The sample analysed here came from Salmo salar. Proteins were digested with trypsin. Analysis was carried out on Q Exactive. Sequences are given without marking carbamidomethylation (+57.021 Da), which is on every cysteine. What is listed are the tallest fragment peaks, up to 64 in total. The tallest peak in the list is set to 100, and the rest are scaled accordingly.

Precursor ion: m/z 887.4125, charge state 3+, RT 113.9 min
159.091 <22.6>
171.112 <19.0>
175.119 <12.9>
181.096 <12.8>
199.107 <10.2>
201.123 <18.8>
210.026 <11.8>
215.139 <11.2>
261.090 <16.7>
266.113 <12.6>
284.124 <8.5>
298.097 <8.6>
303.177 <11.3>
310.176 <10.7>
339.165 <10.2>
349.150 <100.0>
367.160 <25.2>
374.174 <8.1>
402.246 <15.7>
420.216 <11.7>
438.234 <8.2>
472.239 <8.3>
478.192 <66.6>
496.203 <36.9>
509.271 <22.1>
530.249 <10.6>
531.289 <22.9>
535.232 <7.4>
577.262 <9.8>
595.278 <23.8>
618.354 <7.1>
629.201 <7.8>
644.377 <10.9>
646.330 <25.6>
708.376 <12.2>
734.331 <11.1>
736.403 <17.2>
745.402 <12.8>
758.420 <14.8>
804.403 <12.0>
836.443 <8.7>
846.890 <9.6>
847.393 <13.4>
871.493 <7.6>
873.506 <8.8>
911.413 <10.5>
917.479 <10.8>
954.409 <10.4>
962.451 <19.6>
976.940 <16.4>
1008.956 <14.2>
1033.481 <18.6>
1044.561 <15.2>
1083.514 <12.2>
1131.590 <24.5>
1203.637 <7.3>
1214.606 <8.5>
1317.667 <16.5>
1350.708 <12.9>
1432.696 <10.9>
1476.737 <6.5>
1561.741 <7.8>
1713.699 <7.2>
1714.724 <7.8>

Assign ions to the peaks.
310.176 -> y2 +YK, 438.234 -> y3 +Q, 509.271 -> y4 +A, 646.330 -> y5 +H, 745.402 -> y6 +V, 1044.561 -> y9 +GNK, 1131.590 -> y10 +S, 1317.667 -> y11 +W, 1432.696 -> y12 +D, 1561.741 -> y13 +E, 846.890 -> y14++ +M, 911.413 -> y15++ +E, 976.940 -> y16++ +M, 1033.481 -> y17++ +L, 266.113 -> b3 +[Gln->pyro-Glu]-QGP, 367.160 -> b4 +T, 496.203 -> b5 +E, 595.278 -> b6 +V, 349.150 -> b4-H2O, 478.192 -> b5-H2O, 577.262 -> b6-H2O, 339.165 -> a4, 171.112 -> int. PT-CO, 181.096 -> int. PT-H2O, 199.107 -> int. PT, 261.090 -> int. ME, 374.174 -> int. LME, 159.091 -> Imm-W, 847.393 -> y14++ 13C

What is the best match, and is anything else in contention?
{"[Gln->pyro-Glu]-QGPTEVLMEMEDWSGNKVHAQYK": "99%"}